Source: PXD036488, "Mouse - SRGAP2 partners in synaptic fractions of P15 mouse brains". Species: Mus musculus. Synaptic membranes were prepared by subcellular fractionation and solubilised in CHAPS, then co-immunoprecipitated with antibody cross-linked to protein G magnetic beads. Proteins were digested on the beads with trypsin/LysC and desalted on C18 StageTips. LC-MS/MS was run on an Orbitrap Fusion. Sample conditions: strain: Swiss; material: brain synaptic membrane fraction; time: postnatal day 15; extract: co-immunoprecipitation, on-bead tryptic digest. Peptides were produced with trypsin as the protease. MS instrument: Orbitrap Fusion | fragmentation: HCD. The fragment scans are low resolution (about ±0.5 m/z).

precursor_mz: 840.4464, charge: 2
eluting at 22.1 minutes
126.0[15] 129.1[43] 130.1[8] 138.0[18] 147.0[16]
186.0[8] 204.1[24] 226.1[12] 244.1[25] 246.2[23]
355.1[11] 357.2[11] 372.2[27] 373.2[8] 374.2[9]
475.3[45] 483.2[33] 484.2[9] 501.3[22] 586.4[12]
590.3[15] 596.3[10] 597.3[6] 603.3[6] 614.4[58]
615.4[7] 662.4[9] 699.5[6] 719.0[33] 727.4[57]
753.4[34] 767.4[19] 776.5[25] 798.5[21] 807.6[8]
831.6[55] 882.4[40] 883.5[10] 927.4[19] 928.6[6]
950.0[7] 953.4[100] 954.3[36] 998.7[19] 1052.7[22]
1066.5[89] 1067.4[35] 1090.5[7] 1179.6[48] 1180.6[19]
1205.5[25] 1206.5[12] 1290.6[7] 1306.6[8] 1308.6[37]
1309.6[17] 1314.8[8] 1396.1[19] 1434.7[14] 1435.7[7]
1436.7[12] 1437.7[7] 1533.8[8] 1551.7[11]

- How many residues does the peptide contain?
  The peptide is 14 residues long.

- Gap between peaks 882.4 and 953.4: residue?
  That is a gap of 71.0, so it matches alanine (A) (residue mass 71.0).

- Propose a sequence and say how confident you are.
  KDKEIIAEYDTQVK (99%)

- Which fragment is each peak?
  y1 at 147.0, y2 at 246.2, y3 at 374.2, y4 at 475.3, y5 at 590.3, y6 at 753.4, y7 at 882.4, y8 at 953.4, y9 at 1066.5, y10 at 1179.6, y11 at 1308.6, y12 at 1436.7, y12++ at 719.0, y13 at 1551.7, y13++ at 776.5, b2 at 244.1, b3 at 372.2, b4 at 501.3, b5 at 614.4, b6 at 727.4, b7 at 798.5, b8 at 927.4, b9 at 1090.5, b10 at 1205.5, b10++ at 603.3, b11 at 1306.6, b12 at 1434.7, b13 at 1533.8, y1-H2O at 129.1, y3-NH3 at 357.2, y11-H2O at 1290.6, b2-H2O at 226.1, b3-NH3 at 355.1, b4-H2O at 483.2, b5-H2O at 596.3, a5 at 586.4, a6 at 699.5, b13++ or y13-H2O++ at 767.4, precursor-H2O++ at 831.6, b3 M+1 at 373.2, b5 M+1 at 615.4, y7 M+1 at 883.5, b8 M+1 at 928.6, y8 M+1 at 954.3, y9 M+1 at 1067.4, y10 M+1 at 1180.6, b10 M+1 at 1206.5, y11 M+1 at 1309.6, b12 M+1 at 1435.7, y12 M+1 at 1437.7

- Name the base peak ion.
  At m/z 953.4 the ion is y8, which denotes the last 8 residues (AEYDTQVK), charge 1+.